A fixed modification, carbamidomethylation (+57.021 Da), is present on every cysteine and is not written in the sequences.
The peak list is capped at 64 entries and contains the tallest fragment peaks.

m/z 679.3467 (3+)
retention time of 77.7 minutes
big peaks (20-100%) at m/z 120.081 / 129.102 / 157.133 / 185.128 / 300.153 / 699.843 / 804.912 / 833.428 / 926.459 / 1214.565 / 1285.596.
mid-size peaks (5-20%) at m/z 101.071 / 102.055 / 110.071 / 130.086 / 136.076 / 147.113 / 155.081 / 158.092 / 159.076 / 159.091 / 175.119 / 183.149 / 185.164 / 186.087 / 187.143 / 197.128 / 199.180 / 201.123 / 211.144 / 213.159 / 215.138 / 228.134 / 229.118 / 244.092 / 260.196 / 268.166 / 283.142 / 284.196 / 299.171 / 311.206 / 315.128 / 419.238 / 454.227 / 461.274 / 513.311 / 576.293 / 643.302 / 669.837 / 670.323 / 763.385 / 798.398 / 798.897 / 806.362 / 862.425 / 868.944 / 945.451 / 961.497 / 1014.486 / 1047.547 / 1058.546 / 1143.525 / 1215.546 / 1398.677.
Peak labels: 157.133 a2, 185.128 b2, 1285.596 y12, 300.153 b3, 129.102 y1-H2O, 804.912 y15++, 926.459 y18++, 833.428 y16++, 1214.565 y11, 699.843 y13++, 147.113 y1, 183.149 internal PI-CO, 211.144 internal PI, 643.302 y12++, 868.944 y17++, 1014.486 y9, 268.166 internal GPI, 229.118 internal LD, 1398.677 y13, 1143.525 y10, 130.086 y1-NH3, 461.274 y4, 155.081 internal GP, 260.196 y2, 102.055 imm. E, 244.092 internal DAG, 576.293 y5, 945.451 b19++, 201.123 internal LD-CO, 110.071 imm. H, 228.134 internal NI
Proposed sequence: ALDAGPIIAAESHDVDSNIK
Posterior probability: 0.99
Next best: n/a
Elemental formula: C87H142N24O32
Share of listed intensity explained: 63%
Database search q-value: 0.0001
Observed mass: 2035.018 Da
Order not shown by the fragments: A1-L2, P6-I7, S12-V15, S17-N18

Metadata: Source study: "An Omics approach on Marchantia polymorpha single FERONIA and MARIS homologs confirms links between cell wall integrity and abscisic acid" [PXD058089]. Organism(s): Marchantia polymorpha. The sample: run type: fraction series; material: thallus with rhizoids; pooled conditions: Tak-1, Tak-2, Mpfer-1, Mpmri-1; extract: strong cation exchange fractionation; fraction: SCX fraction 7. The peptides come from proteins digested with trypsin. Run on Q Exactive Plus, fragmented with HCD.